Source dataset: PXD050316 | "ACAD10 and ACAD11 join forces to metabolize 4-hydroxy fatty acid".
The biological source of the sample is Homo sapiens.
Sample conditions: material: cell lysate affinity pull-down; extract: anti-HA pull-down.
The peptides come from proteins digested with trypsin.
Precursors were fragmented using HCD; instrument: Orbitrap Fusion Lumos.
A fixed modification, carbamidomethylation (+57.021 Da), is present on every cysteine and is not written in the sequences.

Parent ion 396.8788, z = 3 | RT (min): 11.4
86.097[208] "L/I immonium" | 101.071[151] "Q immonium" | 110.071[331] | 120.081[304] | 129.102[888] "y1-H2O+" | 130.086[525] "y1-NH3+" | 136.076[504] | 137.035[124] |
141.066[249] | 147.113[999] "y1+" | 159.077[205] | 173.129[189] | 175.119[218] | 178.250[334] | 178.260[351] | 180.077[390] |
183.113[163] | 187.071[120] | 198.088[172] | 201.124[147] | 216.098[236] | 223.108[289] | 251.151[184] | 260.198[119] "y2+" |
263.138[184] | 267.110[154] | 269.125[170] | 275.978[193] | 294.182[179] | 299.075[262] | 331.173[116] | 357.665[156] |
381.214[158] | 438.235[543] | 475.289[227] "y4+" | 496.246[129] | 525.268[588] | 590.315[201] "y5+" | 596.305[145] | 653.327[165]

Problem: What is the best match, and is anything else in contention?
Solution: KVGENADSQIK (prob. 0.99)